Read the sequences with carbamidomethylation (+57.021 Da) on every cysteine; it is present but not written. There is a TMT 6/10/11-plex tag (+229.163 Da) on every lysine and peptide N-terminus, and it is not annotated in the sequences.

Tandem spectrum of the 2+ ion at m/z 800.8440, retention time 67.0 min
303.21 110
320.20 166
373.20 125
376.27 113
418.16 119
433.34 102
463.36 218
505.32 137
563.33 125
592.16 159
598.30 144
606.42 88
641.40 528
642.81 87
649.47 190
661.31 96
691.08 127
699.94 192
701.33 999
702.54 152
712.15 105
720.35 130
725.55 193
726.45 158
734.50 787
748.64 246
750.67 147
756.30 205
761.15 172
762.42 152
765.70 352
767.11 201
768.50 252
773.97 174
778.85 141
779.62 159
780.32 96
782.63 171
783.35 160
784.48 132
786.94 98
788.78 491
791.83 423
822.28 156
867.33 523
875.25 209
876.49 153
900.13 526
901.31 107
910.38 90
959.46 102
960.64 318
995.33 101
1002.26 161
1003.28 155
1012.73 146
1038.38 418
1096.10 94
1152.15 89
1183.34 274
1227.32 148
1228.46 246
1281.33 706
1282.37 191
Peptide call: DCPVSSYNEWD [0.99]
Molecular formula: C66[13C]4H98N15[15N]O25S
Mass error: +1.3 ppm
Matched intensity: 29%
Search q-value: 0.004
Measured neutral mass: 1599.673 Da
Identified fragments: 701.33 (b4+), 1281.33 (b9+), 900.13 (y7+), 791.83 (prec-H2O++), 1038.38 (b7+), 875.25 (b6+), 1282.37 (b9+ isotope), 320.20 (y2+), 505.32 (b2+), 563.33 (y4+), 901.31 (y7+ isotope)

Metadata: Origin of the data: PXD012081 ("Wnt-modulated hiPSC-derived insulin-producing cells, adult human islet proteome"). Sample species: Homo sapiens. Experimental condition: run type: fraction series; material: hiPSC-derived pancreatic endocrine cells and adult pancreatic islets (mixed in TMT pool); extract: basic pH reversed-phase peptide fraction. The digesting enzyme was trypsin. Note that the data were acquired on Orbitrap Fusion with CID fragmentation. Fragment m/z values are accurate only to about 0.5.